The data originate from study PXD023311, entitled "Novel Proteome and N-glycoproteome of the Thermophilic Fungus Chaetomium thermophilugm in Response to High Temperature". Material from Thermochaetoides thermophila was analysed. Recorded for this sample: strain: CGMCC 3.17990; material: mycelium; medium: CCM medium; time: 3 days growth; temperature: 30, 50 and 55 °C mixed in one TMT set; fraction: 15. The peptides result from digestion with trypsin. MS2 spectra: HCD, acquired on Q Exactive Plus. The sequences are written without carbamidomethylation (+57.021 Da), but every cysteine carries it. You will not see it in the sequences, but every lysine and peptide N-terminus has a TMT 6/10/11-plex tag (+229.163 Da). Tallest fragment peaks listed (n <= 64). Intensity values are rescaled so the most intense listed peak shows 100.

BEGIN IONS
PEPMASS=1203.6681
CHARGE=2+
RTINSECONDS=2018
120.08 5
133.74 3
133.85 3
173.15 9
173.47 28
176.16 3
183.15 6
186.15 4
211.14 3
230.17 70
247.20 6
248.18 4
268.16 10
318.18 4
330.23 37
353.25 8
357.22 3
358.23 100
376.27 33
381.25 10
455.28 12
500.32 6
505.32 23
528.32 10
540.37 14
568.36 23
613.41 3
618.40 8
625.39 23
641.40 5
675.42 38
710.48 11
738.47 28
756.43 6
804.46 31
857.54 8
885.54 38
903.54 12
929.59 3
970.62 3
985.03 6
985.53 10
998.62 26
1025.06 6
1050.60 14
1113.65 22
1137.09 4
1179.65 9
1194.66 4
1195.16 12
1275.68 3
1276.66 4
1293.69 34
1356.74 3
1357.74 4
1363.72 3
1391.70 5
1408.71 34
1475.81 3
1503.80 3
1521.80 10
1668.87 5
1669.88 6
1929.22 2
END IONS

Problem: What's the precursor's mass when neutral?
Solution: 2405.322 Da, from (m/z − 1.00728) × 2.

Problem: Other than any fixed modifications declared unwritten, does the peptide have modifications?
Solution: Yes. To be listed: deamidation on N8.

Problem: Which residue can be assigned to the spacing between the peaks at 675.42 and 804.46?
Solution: The distance between the peaks is 129.04, which fits the residue mass of glutamate (E), 129.04.

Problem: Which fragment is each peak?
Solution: y(1) +K at 376.27 | y(2) +E at 505.32 | y(3) +I at 618.40 | y(4) +G at 675.42 | y(5) +E at 804.46 | y(6) +V at 903.54 | y(7) +F at 1050.60 | y(8) +E at 1179.65 | y(9) +N at 1293.69 | y(10) +N(+0.98) at 1408.71 | y(11) +I at 1521.80 | y(12) +F at 1668.87 | y(16)++ at 1025.06 | b(1) +Q at 358.23 | b(2) +P at 455.28 | b(3) +I at 568.36 | b(4) +G at 625.39 | b(5) +L at 738.47 | b(6) +F at 885.54 | b(7) +I at 998.62 | b(8) +N(+0.98) at 1113.65 | b(10) +NE at 1356.74 | b(11) +F at 1503.80 | y(9)-H2O at 1275.68 | y(9)-NH3 at 1276.66 | y(10)-NH3 at 1391.70 | a(1) at 330.23 | a(3) at 540.37 | a(5) at 710.48 | a(6) at 857.54 | a(7) at 970.62 | a(11) at 1475.81 | parent-H2O++ at 1194.66 | parent-NH3++ at 1195.16 | PI-CO internal at 183.15 | PI internal at 211.14 | PIG internal at 268.16 | GLF internal at 318.18 | PIGL internal at 381.25 | PIGLF internal at 528.32 | PIGLFI internal at 641.40 | immonium F at 120.08 | whole tag at 230.17 | b(10) M+1 at 1357.74 | y(12) M+1 at 1669.88

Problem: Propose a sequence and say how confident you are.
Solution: QPIGLFIN(+0.98)NEFVEGIEK [99%]

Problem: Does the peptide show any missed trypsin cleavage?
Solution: None present.

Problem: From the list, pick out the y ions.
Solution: y1, y2, y3, y4, y5, y6, y7, y8, y9, y10, y11, y12 and y16.